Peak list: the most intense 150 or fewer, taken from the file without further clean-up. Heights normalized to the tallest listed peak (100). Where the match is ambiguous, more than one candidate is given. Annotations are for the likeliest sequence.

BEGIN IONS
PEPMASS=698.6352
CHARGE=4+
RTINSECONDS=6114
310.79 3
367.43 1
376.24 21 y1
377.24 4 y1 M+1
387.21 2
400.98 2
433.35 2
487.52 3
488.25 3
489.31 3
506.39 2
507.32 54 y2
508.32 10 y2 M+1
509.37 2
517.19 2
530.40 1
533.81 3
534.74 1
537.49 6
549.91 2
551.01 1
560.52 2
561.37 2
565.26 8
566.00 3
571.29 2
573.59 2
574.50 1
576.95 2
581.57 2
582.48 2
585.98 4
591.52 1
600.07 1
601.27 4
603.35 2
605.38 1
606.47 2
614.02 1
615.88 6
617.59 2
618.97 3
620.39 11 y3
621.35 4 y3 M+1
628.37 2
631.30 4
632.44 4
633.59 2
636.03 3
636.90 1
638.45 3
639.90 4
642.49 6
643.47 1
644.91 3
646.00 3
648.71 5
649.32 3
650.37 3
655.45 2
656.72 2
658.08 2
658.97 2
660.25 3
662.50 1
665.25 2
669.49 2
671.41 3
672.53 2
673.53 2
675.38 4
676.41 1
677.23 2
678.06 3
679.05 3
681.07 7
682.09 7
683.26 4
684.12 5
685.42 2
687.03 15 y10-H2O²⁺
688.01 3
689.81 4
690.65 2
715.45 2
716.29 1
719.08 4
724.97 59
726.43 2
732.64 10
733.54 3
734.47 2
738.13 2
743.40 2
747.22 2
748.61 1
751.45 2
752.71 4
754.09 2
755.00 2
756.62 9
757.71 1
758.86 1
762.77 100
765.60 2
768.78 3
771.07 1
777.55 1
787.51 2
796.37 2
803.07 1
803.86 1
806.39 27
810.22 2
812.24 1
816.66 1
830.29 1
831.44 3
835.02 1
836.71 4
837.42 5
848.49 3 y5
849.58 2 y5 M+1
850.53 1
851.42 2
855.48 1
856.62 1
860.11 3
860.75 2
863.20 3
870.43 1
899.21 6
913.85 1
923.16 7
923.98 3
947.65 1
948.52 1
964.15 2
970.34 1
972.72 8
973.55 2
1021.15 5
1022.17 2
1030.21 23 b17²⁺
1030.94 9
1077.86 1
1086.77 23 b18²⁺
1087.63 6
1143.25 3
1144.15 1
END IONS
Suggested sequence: [+229.1629]-SSEIEQAVQSLDRN[+0.9840]GVDLLMK[+229.1629] (0.90)
Formula: C113[13C]8H205N29[15N]2O41S
Theoretical neutral mass: 2790.4839 Da
Precursor error: +9.9 ppm
Matched intensity: 24%
Order not shown by the fragments: S1-V16

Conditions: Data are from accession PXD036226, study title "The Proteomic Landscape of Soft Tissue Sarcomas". The sample was obtained from Homo sapiens. Experimental condition: material: formalin-fixed paraffin-embedded tumour tissue; clinical group: soft tissue sarcoma; mixed: 10 sarcoma patient samples plus pooled reference; fraction: high-pH fraction 04. Proteins were subjected to digestion with trypsin. MS/MS on Orbitrap Fusion Lumos, fragmentation by CID. Fragment masses are of low resolution, good to about 0.5 m/z.